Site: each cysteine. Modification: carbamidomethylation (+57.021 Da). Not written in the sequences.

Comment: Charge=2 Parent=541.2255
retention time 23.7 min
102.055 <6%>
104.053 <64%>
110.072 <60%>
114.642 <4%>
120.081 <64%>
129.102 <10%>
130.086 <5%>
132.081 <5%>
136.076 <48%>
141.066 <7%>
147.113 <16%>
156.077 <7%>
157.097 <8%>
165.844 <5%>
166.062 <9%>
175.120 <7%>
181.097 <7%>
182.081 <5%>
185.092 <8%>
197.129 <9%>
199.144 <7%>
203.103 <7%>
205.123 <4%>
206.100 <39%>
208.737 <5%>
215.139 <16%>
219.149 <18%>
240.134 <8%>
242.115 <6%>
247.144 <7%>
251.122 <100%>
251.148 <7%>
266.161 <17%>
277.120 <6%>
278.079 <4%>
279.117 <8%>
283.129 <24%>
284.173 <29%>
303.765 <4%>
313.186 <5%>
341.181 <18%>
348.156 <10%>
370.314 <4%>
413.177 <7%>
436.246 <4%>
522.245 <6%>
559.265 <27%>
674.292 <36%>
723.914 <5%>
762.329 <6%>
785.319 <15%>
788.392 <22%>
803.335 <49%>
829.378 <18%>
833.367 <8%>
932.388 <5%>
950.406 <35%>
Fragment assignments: {"y1": 147.113, "y2": 284.173, "y5": 559.265, "y6": 674.292, "y7": 803.335, "y8": 950.406, "b2": 279.117, "y1-H2O": 129.102, "y1-NH3": 130.086, "y2-H2O": 266.161, "y7-H2O": 785.319, "y8-H2O": 932.388, "a2": 251.122, "internal FE": 277.120, "E immonium": 102.055, "M immonium": 104.053, "H immonium": 110.072, "F immonium": 120.081}
Interpretation: MFEDSGMHK
How sure: 99%
PTMs: none; Calculated mass: 1080.4369 Da; Precursor mass error: -0.4 ppm; Backbone bonds with an ion: 6 of 8; Specificity: one end was not made by the enzyme; Order not shown by the fragments: S5-M7

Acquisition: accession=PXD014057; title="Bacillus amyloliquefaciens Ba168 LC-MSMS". The sample is from Bacillus amyloliquefaciens. Sample details: strain: Ba168 (CGMCC 6462); material: culture supernatant proteins; medium: inorganic nitrogen medium (glucose, ammonium sulfate); time: 72 h; extract: ammonium sulfate precipitate, tryptic digest. Enzyme: trypsin. The measurements were made on Q Exactive.